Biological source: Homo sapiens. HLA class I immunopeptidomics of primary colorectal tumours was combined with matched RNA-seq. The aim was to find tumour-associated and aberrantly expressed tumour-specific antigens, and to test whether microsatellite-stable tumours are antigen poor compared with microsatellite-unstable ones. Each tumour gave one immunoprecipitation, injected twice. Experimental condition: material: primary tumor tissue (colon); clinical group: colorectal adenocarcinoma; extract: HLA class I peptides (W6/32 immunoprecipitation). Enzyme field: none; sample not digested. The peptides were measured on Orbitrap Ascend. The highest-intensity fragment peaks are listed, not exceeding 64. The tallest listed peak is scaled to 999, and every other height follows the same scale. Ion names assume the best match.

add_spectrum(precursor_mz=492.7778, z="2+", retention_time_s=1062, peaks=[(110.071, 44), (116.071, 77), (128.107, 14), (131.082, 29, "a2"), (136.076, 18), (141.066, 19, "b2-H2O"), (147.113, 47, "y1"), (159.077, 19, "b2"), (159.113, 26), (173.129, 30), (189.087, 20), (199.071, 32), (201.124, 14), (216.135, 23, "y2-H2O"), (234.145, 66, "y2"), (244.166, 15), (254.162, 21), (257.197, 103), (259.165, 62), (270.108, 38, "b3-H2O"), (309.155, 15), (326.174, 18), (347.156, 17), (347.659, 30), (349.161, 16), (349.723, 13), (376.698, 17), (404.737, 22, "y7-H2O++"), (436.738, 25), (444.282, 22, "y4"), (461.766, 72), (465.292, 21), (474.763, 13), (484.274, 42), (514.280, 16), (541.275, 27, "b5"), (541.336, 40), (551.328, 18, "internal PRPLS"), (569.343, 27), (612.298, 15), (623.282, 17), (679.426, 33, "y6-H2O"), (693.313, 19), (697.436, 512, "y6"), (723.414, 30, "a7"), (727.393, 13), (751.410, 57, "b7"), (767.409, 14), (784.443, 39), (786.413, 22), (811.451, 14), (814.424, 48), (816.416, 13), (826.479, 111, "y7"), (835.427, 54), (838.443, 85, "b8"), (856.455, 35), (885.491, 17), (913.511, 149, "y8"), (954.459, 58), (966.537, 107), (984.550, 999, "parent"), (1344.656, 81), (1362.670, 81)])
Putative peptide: ASEPRPLSK - 99%
Elemental formula: C42H73N13O14; Matched intensity: 60%; Bond coverage: 6 of 8; Observed mass: 983.541 Da; Order not fixed by the main ion series: P4-R5, P6-L7